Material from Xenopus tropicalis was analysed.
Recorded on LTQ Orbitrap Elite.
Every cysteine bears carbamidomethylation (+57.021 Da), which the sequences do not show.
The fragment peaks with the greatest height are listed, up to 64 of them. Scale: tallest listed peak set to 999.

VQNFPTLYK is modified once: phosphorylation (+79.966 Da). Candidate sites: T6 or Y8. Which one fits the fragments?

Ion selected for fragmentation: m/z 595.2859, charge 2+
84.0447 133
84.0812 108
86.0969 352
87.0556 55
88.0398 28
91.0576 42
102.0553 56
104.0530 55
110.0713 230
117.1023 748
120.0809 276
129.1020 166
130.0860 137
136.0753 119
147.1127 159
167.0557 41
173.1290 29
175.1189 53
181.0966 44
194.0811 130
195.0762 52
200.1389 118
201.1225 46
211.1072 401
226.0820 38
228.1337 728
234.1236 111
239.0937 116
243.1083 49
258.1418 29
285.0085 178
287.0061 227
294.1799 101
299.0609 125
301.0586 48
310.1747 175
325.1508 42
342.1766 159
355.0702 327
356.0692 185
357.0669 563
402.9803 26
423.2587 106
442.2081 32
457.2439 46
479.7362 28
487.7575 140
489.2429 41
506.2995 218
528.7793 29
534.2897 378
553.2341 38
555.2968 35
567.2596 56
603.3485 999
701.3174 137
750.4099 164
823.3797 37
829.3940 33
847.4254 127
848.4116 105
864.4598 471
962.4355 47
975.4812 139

Compatible with y2 at 310.1747 and y3 at 423.2587: T6. Not compatible: Y8. The answer is T6, corresponding to VQNFPT(ph)LYK.

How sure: 99%
Annotated peaks:
ion	m/z
y5-H3PO4	603.3485
b2	228.1337
y7-H3PO4	864.4598
b2-NH3	211.1072
L/I immonium	86.0969
F immonium	120.0809
y4-H3PO4	506.2995
y2	310.1747
y1-H2O	129.1020
y6-H3PO4	750.4099
y1	147.1127
b3	342.1766
y5	701.3174
y1-NH3	130.0860
Q-NH3 immonium	84.0447
Y immonium	136.0753
a2	200.1389
K-NH3 immonium	84.0812
y3	423.2587
N immonium	87.0556
internal QN	243.1083
y7	962.4355
b3-NH3	325.1508
b4	489.2429